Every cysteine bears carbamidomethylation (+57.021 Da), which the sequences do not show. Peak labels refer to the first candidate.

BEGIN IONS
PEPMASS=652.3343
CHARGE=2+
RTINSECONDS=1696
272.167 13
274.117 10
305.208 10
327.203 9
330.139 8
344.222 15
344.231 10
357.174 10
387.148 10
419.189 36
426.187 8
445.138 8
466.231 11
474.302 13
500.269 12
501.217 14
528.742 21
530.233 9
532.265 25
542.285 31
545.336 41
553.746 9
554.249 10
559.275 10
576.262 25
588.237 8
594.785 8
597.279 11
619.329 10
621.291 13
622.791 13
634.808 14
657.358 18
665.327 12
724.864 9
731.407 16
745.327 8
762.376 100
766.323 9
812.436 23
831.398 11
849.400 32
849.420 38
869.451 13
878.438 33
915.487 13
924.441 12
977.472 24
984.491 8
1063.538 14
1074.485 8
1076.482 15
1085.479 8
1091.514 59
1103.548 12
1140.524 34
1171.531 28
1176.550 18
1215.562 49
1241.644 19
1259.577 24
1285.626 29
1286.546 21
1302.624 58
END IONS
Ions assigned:
y(6)	762.376
y(9)	1091.514
y(7)	849.420
y(3)	419.189
y(8)	977.472
y(5)	665.327
y(7)-H2O	831.398
b(3)	327.203
internal-NQS	330.139
y(9)-NH3	1074.485
Proposed peptide: VINQSPFVRDE (near certain, 99%)
PTMs: none | Molecular formula: C57H90N16O19 | Backbone bonds with an ion: 6 of 10 | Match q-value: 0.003 | Protein: LacI-family transcriptional regulator (CCNA_01556, A0A0H3C7Q7) | Position in protein: 44-54 | Organism: Caulobacter vibrioides | Measured neutral mass: 1302.654 Da | Termini: one end was not made by the enzyme | Residues the ladder does not order: V1-I2, F7-V8, R9-E11

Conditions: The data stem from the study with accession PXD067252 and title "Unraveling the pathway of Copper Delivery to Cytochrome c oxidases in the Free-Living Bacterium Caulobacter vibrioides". The sample derives from Caulobacter vibrioides NA1000. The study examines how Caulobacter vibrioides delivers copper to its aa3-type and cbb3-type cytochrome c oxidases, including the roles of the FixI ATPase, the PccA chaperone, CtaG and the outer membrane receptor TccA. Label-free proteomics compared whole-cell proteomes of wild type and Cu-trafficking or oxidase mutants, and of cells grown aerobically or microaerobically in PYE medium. Sample conditions: strain: NA1000; material: whole cells. enzyme=trypsin. For these measurements the instrument was timsTOF Pro.